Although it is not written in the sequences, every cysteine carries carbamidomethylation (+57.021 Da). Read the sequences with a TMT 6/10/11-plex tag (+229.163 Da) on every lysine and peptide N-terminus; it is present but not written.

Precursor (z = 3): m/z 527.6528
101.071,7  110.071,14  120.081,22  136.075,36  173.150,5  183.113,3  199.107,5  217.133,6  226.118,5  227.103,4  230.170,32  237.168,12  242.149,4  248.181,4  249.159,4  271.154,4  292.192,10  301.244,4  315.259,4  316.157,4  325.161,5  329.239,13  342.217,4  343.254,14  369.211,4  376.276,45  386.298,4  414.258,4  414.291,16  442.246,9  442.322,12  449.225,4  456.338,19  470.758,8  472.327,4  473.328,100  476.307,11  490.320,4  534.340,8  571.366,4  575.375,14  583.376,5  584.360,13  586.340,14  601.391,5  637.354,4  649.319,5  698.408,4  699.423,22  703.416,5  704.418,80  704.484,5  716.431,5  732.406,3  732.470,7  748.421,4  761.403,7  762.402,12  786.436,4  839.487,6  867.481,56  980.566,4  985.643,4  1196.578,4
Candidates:
1) VFVEYIQPK - very high, 99%
Modifications: only the fixed ones; Chemical formula: C71[13C]8H123N13[15N]2O18; Theoretical neutral mass: 1579.9380 Da; Share of listed intensity explained: 61%; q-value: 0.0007; Taxon: Felis catus; Precursor neutral mass: 1579.937 Da; Residues whose order the peaks leave open: none
Fragment matches: 101.071 [Q immonium] | 120.081 [F immonium] | 136.075 [Y immonium] | 226.118 [int QP] | 230.170 [cleaved tag] | 237.168 [y(2)++] | 242.149 [int IQ] | 301.244 [a(1)] | 329.239 [b(1)] | 376.276 [y(1)] | 473.328 [y(2)] | 476.307 [b(2)] | 575.375 [b(3)] | 583.376 [y(3)-H2O] | 584.360 [y(3)-NH3] | 601.391 [y(3)] | 704.418 [b(4)] | 839.487 [a(5)] | 867.481 [b(5)] | 980.566 [b(6)]

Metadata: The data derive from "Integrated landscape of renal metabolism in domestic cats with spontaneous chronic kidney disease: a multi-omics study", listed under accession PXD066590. The sample is from Felis catus. Sample details: material: kidney medulla. Digestion protease: trypsin. For these measurements the instrument was Orbitrap Fusion Lumos.